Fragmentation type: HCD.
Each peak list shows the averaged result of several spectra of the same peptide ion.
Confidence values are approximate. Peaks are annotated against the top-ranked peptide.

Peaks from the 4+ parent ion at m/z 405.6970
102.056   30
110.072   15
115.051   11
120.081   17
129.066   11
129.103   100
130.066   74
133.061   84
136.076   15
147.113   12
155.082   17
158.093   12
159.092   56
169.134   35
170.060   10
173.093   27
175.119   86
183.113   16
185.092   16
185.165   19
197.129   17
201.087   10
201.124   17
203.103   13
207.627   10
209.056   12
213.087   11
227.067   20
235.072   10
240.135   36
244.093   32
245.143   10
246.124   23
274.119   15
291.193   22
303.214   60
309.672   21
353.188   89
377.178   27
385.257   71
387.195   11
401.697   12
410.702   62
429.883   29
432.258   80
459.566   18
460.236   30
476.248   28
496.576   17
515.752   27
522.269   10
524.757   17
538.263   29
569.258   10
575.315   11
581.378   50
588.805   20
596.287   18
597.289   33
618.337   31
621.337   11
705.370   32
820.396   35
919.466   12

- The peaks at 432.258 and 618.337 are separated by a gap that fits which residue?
  The residue mass of tryptophan (W) is 186.079, which matches the gap of 186.079.

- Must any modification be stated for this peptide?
  No.

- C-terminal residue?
  Residue: arginine (R).

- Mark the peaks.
  175.119 y_1 | 303.214 y_2 | 432.258 y_3 | 618.337 y_4 | 309.672 y_4²⁺ | 705.370 y_5 | 353.188 y_5²⁺ | 820.396 y_6 | 410.702 y_6²⁺ | 919.466 y_7 | 460.236 y_7²⁺ | 524.757 y_8²⁺ | 588.805 y_9²⁺ | 459.566 y_11³⁺ | 244.093 b_2 | 158.093 y_1-NH3 | 207.627 y_3-H2O²⁺ | 401.697 y_6-H2O²⁺ | 515.752 y_8-H2O²⁺ | 227.067 b_2-NH3 | 173.093 AE-CO internal | 201.087 AE internal | 246.124 SW-CO internal | 274.119 SW internal | 102.056 E immonium | 159.092 W immonium

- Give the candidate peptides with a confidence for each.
  1) DQAEKEVDSWEKR | confident, 99%

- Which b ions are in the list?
  b2.

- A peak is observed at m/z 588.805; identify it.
  The annotation at m/z 588.805 is y_9²⁺, which stands for the last 9 residues (KEVDSWEKR), charge 2+.

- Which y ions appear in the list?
  y1, y2, y3, y4, y5, y6, y7, y8, y9 and y11.